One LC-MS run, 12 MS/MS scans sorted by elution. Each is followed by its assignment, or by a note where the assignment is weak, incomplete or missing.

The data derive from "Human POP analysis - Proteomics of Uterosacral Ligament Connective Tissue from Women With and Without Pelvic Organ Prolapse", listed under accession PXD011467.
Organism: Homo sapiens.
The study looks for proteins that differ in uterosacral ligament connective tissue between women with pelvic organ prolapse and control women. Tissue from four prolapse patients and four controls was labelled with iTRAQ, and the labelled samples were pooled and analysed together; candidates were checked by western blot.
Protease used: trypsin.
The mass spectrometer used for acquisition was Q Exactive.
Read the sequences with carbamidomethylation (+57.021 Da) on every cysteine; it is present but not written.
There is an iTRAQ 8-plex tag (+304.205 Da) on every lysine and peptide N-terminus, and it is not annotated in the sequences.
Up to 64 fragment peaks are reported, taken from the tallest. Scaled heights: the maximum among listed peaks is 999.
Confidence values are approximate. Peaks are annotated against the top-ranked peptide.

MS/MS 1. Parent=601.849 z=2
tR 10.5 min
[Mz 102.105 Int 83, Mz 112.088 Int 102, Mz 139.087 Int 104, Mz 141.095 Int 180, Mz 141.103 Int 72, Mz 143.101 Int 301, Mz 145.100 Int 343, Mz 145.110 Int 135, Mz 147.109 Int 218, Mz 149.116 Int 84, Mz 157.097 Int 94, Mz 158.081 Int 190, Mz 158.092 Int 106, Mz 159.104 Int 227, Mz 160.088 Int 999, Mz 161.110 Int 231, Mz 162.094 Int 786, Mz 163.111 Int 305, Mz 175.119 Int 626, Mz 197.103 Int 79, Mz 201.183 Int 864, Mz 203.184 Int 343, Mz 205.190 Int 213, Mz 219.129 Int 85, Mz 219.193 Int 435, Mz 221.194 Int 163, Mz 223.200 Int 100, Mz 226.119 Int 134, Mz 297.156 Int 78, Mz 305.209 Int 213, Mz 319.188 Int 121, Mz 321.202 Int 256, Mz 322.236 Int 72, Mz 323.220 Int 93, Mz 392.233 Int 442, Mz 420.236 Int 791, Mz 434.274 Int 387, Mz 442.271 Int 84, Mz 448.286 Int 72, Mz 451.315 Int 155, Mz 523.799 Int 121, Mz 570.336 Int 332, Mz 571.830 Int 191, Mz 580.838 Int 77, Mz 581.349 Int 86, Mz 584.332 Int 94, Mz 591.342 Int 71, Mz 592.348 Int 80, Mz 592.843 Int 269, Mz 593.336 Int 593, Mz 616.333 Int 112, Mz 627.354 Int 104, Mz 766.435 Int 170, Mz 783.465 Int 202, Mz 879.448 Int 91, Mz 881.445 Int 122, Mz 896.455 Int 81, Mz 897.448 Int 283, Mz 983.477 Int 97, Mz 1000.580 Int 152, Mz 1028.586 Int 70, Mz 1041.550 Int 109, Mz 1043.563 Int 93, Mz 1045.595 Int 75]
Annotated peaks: 175.119 y1; 570.336 y5; 783.465 y7; 392.233 y7++; 420.236 b1; 1028.586 b7; 158.092 y1-NH3; 766.435 y7-NH3; 616.333 b3-NH3; 1000.580 a7; 592.843 prec-H2O++; 593.336 prec-NH3++; 297.156 internal PQA; 112.088 R-NH3 immonium
Assignment: DGRPQAVR 80% or something else 20%
Neutral mass: 1201.683 Da

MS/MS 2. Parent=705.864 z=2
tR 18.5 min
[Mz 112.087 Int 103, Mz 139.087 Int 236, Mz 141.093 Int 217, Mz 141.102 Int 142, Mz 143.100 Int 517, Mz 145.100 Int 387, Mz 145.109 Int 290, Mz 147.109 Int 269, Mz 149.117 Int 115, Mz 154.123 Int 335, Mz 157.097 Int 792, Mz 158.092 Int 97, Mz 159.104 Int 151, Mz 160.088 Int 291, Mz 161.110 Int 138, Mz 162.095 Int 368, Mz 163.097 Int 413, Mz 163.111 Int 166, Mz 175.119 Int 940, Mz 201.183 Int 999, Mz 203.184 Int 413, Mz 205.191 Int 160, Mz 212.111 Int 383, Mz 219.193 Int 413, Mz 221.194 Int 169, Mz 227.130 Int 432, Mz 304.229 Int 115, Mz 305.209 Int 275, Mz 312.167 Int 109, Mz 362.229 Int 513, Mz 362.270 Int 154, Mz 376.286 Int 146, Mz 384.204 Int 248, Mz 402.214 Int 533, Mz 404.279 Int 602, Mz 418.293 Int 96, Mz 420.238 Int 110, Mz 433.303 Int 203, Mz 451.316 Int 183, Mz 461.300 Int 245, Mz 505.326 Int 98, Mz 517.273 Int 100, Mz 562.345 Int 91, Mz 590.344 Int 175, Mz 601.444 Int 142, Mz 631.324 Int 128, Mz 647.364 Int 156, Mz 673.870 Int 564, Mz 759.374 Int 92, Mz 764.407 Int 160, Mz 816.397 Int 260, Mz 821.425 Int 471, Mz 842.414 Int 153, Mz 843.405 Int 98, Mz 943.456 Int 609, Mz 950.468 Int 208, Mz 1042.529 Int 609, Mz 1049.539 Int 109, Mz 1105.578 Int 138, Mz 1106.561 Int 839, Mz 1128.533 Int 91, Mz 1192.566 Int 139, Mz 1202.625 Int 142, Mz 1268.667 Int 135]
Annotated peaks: 175.119 y1; 517.273 y4; 631.324 y5; 759.374 y6; 404.279 b1; 505.326 b2; 158.092 y1-NH3; 842.414 y7-CH4SO; 943.456 y8-CH4SO; 376.286 a1; 673.870 prec-CH4SO++; 112.087 R-NH3 immonium
Assignment: VTM[Oxidation]QNLNDR 85% or something else 15%
Mods: oxidation on M3
Formula: C50[13C]7H99N18[15N]O20S
Neutral mass: 1409.713 Da
Order not fixed by the main ion series: L6-D8

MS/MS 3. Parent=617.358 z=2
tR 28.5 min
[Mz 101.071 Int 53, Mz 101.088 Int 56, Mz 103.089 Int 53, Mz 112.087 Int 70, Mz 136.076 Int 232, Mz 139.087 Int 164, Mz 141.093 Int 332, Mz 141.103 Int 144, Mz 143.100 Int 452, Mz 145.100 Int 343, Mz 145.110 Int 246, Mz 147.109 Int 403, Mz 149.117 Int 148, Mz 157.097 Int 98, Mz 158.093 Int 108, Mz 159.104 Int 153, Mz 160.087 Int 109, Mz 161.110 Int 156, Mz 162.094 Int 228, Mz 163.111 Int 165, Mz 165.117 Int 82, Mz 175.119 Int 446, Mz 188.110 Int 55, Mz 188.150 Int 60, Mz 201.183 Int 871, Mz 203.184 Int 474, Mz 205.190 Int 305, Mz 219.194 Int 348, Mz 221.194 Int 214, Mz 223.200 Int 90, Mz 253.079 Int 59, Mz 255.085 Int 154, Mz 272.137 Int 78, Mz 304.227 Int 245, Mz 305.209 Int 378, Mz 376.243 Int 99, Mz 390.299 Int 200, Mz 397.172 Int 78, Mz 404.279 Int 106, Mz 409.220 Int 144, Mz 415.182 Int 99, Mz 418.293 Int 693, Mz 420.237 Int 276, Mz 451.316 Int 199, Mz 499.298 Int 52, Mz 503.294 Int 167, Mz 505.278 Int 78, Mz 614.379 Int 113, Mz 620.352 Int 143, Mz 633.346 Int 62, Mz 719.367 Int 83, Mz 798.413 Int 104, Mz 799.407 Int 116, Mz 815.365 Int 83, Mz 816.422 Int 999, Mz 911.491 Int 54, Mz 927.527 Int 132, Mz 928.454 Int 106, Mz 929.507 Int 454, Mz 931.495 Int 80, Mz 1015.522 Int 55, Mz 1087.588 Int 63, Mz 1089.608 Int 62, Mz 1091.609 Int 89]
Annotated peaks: 175.119 y1; 503.294 y4; 719.367 y6; 816.422 y7; 418.293 b1; 158.093 y1-NH3; 272.137 y2-NH3; 798.413 y7-H2O; 390.299 a1; 415.182 internal PSET; 112.087 R-NH3 immonium
Assignment: IPSETLNR 70% or something else 30%
Neutral mass: 1232.701 Da

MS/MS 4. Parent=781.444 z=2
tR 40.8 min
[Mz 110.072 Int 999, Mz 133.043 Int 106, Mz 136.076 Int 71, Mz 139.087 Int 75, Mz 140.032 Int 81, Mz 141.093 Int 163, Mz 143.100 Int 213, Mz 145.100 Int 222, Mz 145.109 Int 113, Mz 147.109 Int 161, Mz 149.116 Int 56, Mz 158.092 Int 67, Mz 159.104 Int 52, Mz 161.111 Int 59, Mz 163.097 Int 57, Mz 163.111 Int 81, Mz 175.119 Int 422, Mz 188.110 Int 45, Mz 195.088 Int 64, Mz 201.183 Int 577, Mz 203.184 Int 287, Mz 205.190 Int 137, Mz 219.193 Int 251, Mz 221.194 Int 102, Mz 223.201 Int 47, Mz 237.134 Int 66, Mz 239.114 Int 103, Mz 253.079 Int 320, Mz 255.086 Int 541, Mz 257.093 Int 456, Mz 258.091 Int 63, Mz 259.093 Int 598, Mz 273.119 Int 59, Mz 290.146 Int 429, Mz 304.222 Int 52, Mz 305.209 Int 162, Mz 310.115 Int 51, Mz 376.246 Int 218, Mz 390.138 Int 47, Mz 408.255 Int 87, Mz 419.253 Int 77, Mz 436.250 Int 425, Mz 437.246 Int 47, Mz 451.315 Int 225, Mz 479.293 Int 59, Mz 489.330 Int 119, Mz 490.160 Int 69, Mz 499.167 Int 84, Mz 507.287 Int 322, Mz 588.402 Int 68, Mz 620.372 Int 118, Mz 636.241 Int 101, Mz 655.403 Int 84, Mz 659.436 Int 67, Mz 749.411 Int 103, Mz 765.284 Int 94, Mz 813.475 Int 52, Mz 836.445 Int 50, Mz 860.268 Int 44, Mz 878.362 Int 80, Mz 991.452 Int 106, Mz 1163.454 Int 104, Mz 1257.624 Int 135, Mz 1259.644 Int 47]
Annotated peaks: 451.315 y1; 655.403 y3; 813.475 y5; 436.250 b1; 507.287 b2; 620.372 b3; 749.411 b4; 836.445 b5; 408.255 a1; 479.293 a2; 305.209 whole tag
Assignment: MAIESAGFK 90%
Mods: only the fixed ones
Formula: C56[13C]14H116N16[15N]2O19S
Protein: Calpain-1 catalytic subunit (CAPN1, P07384)
Protein positions: 642-650
Neutral mass: 1560.873 Da
Order not fixed by the main ion series: G7-F8

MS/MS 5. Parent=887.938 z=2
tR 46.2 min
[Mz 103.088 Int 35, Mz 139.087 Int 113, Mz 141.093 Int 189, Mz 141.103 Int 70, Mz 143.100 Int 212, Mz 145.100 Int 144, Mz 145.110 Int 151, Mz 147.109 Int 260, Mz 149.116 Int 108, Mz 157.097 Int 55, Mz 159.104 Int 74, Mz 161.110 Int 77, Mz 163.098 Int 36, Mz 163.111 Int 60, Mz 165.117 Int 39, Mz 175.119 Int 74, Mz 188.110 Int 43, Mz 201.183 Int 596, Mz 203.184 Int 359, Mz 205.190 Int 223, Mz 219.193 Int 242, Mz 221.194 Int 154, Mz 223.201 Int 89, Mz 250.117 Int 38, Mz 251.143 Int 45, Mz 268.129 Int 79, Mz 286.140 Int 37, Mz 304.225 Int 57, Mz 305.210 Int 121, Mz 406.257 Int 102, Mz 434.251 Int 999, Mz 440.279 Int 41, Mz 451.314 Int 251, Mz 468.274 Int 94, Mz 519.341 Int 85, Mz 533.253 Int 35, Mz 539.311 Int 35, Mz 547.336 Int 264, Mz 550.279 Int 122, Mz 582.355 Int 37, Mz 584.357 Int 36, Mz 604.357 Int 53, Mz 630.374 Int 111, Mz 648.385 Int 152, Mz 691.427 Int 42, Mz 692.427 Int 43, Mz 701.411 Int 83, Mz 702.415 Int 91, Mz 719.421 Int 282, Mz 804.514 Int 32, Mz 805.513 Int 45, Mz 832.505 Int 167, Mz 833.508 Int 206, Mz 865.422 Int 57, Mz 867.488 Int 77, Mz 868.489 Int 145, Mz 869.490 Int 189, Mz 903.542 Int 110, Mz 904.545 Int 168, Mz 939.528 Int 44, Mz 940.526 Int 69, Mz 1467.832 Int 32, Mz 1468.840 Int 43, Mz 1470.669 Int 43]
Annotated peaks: 175.119 y1; 550.279 y4; 865.422 y7; 468.274 b1; 539.311 b2; 533.253 y4-NH3; 440.279 a1; 305.210 whole tag
Assignment: YAQGADSVEPMFR 65% or something else 35%
Neutral mass: 1773.861 Da

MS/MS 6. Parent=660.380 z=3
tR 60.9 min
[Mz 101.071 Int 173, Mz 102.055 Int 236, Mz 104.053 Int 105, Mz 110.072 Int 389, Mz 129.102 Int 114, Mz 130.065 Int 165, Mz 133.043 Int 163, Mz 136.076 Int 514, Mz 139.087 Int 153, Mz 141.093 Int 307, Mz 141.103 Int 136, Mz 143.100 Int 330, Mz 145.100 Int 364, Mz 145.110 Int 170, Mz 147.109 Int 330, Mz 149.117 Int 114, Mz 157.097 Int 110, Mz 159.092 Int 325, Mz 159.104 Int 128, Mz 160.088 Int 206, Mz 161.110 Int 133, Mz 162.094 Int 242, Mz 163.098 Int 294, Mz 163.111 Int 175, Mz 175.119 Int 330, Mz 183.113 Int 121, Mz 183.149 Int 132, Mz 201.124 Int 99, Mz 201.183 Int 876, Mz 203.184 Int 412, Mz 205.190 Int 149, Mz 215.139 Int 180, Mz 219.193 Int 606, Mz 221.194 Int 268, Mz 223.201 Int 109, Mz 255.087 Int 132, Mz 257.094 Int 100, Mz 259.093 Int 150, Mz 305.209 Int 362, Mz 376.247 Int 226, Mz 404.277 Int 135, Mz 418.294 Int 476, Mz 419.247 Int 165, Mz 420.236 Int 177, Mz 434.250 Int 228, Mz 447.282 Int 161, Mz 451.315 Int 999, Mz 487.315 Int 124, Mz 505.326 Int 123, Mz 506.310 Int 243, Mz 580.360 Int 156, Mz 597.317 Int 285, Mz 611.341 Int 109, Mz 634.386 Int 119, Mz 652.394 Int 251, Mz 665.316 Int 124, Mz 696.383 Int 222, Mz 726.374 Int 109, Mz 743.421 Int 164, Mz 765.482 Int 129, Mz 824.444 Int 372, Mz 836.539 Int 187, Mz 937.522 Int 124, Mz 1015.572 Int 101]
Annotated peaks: 451.315 y1; 580.360 y2; 743.421 y3; 434.250 b1; 597.317 b2; 696.383 b3; 824.444 b4; 937.522 b5; 101.071 Q immonium; 102.055 E immonium; 136.076 Y immonium; 305.209 whole tag
Assignment: EYVQLISVYEK 95%
Mods: only the fixed ones
Formula: C78[13C]14H147N19[15N]2O26
Protein: Olfactomedin-4 (OLFM4, Q6UX06)
Protein positions: 122-132
Neutral mass: 1978.118 Da
Order not fixed by the main ion series: I6-V8

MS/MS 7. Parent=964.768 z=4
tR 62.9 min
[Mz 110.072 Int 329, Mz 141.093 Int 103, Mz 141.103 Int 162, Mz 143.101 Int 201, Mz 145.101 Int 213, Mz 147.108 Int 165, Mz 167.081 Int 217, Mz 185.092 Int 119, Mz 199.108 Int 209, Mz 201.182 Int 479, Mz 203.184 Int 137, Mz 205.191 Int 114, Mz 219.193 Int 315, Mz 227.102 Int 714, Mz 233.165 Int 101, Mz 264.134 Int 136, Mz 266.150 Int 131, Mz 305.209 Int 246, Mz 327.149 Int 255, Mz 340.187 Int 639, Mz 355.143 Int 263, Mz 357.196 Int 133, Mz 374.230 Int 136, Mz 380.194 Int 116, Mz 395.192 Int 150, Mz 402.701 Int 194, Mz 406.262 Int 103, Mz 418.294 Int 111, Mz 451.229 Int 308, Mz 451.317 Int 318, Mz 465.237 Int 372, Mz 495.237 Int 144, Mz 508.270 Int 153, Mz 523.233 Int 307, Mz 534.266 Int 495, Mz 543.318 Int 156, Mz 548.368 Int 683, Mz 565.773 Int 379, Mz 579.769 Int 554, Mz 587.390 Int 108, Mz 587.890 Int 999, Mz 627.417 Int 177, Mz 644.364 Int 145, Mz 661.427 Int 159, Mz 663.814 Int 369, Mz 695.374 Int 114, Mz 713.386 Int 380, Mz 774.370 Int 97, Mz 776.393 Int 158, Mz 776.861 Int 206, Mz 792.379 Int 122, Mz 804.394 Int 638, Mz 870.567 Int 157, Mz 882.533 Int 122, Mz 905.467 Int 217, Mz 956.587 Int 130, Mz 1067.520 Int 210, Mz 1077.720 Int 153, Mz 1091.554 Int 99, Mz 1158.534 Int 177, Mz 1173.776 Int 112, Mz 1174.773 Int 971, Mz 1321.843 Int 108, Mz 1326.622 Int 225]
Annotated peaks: 451.317 y1; 548.368 y2; 1077.720 y4; 1174.773 y5; 587.890 y5++; 1321.843 y6; 661.427 y6++; 266.150 internal PAP; 355.143 internal PPC; 395.192 internal PAPE
Assignment: YGPPCPSCPAPEFLGGPSVFLFPPKPK 60% or something else 40%
Neutral mass: 3855.043 Da

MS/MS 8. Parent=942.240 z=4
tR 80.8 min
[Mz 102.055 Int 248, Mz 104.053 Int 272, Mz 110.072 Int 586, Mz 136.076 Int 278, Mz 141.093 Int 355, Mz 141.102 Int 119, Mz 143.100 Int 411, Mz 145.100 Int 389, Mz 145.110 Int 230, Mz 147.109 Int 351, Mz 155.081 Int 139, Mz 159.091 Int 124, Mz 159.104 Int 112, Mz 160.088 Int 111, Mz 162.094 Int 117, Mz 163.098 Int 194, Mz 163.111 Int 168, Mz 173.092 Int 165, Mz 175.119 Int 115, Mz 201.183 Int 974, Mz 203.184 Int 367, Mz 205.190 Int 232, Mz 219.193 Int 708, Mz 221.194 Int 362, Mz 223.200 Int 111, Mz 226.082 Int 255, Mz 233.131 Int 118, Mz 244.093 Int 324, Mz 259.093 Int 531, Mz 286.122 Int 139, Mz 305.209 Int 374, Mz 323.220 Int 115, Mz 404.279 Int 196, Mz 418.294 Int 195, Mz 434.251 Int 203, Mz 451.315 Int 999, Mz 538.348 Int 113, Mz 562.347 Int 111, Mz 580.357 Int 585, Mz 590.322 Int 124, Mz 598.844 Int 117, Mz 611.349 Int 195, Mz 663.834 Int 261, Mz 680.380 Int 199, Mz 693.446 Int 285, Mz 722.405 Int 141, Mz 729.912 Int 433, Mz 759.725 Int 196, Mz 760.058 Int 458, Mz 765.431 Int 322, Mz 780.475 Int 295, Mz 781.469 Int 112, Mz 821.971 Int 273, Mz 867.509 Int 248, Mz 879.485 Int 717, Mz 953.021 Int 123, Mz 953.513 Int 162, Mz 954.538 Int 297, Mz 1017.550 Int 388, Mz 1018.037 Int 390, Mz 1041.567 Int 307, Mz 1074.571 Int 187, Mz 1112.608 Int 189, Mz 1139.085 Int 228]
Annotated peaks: 451.315 y1; 580.357 y2; 693.446 y3; 780.475 y4; 867.509 y5; 954.538 y6; 1041.567 y7; 1112.608 y8; 434.251 b1; 562.347 y2-H2O; 102.055 E immonium; 104.053 M immonium; 136.076 Y immonium; 305.209 whole tag
Assignment: EKLCYVALDFEQEM[Oxidation]AMAASSSSLEK 45% or EKLCYVALDFEQEMAM[Oxidation]AASSSSLEK 40%
Localization is not certain.
Protein: POTE ankyrin domain family member I (POTEI, P0CG38)
Protein positions: 914-938
Neutral mass: 3764.931 Da

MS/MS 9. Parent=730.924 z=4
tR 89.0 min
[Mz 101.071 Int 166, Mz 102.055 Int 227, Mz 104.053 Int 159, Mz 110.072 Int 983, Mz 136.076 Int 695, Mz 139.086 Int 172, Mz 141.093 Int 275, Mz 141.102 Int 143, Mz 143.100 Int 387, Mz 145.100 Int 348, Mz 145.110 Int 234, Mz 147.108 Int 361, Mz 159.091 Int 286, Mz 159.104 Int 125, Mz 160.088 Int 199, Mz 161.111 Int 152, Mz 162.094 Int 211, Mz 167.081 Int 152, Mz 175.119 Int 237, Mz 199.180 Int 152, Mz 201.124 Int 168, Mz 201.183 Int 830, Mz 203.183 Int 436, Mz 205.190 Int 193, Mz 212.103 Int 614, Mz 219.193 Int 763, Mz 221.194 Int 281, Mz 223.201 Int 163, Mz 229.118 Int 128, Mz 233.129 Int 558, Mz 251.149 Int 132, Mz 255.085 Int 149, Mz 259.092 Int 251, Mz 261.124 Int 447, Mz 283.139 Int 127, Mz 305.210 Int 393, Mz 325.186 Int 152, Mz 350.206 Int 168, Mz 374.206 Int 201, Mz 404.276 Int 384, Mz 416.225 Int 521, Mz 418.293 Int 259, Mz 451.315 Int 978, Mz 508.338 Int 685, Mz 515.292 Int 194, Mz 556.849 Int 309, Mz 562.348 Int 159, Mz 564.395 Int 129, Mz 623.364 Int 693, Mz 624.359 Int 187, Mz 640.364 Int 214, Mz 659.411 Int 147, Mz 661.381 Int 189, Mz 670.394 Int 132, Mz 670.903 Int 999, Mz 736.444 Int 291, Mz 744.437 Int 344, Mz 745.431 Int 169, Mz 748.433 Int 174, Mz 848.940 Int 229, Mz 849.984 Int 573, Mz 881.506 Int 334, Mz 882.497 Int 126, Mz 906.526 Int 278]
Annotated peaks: 451.315 y1; 508.338 y2; 623.364 y3; 736.444 y4; 556.849 b4++; 670.903 b6++; 744.437 b7++; 849.984 b9++; 906.526 b10++; 325.186 internal PNL; 374.206 internal LPY; 136.076 Y immonium; 305.210 whole tag
Assignment: FKLDLDFPNLPYLLDGK 98%
Mods: only the fixed ones
Formula: C118[13C]21H218N29[15N]3O35
Protein: Glutathione S-transferase Mu 3 (GSTM3, P21266)
Protein positions: 55-71
Neutral mass: 2919.667 Da
Order not fixed by the main ion series: F1-D4, L5-D6, P8-N9, P11-L13

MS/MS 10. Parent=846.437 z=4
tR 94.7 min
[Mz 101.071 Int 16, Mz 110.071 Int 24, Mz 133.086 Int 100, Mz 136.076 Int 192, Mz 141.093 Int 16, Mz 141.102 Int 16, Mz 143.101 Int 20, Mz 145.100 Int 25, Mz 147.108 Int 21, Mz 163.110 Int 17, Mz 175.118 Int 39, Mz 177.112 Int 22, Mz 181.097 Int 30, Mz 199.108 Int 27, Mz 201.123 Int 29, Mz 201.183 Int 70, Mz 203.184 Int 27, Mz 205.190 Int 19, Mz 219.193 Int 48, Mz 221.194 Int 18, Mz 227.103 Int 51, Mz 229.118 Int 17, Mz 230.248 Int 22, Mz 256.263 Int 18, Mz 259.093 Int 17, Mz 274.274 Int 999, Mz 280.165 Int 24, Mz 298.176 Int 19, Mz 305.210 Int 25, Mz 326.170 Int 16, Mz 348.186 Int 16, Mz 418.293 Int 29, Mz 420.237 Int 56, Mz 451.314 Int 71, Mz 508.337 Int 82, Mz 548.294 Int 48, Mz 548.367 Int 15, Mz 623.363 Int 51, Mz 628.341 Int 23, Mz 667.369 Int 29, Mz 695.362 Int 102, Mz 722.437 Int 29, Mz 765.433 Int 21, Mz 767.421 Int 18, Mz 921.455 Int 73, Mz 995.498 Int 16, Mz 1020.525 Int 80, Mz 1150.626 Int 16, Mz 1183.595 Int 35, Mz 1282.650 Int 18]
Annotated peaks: 451.314 y1; 508.337 y2; 623.363 y3; 722.437 y4; 1150.626 y8; 420.237 b1; 548.294 b2; 695.362 b3; 921.455 b5; 1020.525 b6; 1183.595 b7; 1282.650 b8; 667.369 a3; 280.165 internal VPT-H2O; 298.176 internal VPT; 326.170 internal PEV; 101.071 Q immonium; 136.076 Y immonium; 305.210 whole tag
Assignment: DQFPEVYVPTVFENYVADIEVDGK isolated at M+1 90%
Mods: only the fixed ones
Formula: C142[13C]14H233N33[15N]2O48
Neutral mass: 3381.719 Da (M+1 peak)
Order not fixed by the main ion series: P4-E5, P9-V16, A17-E20

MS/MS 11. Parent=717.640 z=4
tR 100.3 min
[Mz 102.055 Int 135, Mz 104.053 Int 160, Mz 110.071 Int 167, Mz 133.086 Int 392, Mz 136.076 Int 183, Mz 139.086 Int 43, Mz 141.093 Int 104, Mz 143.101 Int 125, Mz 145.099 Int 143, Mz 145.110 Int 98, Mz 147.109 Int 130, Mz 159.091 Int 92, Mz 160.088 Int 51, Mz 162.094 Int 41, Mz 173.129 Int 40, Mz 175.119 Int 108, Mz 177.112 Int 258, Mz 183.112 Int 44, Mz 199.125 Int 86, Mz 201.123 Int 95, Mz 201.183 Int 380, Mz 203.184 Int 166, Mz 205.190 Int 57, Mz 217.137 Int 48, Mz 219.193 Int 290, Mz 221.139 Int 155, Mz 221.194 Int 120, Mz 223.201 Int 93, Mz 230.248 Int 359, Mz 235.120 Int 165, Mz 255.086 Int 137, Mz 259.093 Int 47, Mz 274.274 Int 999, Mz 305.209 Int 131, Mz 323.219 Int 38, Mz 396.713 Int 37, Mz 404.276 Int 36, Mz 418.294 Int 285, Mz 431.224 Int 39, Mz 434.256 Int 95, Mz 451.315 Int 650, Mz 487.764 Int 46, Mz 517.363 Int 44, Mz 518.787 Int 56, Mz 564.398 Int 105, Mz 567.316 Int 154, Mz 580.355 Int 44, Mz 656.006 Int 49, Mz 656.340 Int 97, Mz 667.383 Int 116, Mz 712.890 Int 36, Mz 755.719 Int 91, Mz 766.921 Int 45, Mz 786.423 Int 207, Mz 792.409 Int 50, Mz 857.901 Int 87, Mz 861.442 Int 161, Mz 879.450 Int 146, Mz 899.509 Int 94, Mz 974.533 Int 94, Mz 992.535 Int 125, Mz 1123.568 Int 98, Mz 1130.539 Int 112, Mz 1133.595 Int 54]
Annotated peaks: 451.315 y1; 786.423 y4; 899.509 y5; 518.787 y6++; 567.316 y7++; 766.921 y11++; 418.294 b1; 792.409 b4; 879.450 b5; 992.535 b6; 1123.568 b7; 861.442 b5-H2O; 974.533 b6-H2O; 102.055 E immonium; 104.053 M immonium; 110.071 H immonium; 136.076 Y immonium; 305.209 whole tag
Assignment: LMNESLMLVTALNPHIGYDK 99%
Mods: only the fixed ones
Formula: C114[13C]14H211N31[15N]2O36S2
Protein: Fumarate hydratase, mitochondrial (FH, P07954)
Protein positions: 448-467
Neutral mass: 2866.531 Da
Order not fixed by the main ion series: M2-E4, L8-V9, T10-N13, G17-D19

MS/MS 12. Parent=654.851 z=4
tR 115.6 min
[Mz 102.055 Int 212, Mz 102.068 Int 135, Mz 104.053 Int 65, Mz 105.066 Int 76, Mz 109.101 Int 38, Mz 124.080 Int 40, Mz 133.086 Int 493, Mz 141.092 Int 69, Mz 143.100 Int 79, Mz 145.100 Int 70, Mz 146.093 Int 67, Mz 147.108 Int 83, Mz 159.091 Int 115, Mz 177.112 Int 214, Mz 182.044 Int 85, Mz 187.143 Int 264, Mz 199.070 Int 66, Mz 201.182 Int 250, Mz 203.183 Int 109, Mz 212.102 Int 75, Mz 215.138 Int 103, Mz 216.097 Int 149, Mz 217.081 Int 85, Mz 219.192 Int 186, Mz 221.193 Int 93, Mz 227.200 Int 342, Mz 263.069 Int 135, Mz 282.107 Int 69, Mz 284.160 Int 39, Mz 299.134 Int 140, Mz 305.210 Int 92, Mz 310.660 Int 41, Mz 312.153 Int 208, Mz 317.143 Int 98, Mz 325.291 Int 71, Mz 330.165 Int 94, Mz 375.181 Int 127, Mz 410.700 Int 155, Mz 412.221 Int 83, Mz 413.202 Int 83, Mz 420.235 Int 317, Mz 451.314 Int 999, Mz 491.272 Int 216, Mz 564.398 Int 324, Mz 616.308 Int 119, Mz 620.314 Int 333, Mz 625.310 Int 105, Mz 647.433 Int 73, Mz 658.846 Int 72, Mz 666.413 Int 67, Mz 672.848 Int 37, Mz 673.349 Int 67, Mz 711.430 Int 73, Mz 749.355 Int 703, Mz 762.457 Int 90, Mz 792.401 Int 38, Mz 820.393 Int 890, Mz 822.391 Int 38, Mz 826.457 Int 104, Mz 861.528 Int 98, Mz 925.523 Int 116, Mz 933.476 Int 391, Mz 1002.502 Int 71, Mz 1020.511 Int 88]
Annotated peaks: 451.314 y1; 564.398 y2; 711.430 y3; 826.457 y4; 925.523 y5; 420.235 b1; 491.272 b2; 620.314 b3; 749.355 b4; 820.393 b5; 933.476 b6; 1020.511 b7; 647.433 y3-CH4SO; 762.457 y4-CH4SO; 861.528 y5-CH4SO; 1002.502 b7-H2O; 792.401 a5; 187.143 internal TI-CO; 199.070 internal DT-H2O; 215.138 internal TI; 216.097 internal SQ; 217.081 internal DT; 263.069 internal DM[Oxidation]; 299.134 internal SQT-H2O; 312.153 internal TID-H2O; 317.143 internal SQT; 330.165 internal TID; 102.055 E immonium; 104.053 M immonium; 305.210 whole tag
Assignment: DAEEAISQTIDTIVDM[Oxidation]IK 99%
Mods: oxidation on M16
Formula: C98[13C]14H190N26[15N]2O40S
Protein: Collagen alpha-1(VI) chain (COL6A1, P12109)
Protein positions: 223-240
Neutral mass: 2615.375 Da
Order not fixed by the main ion series: Q8-I13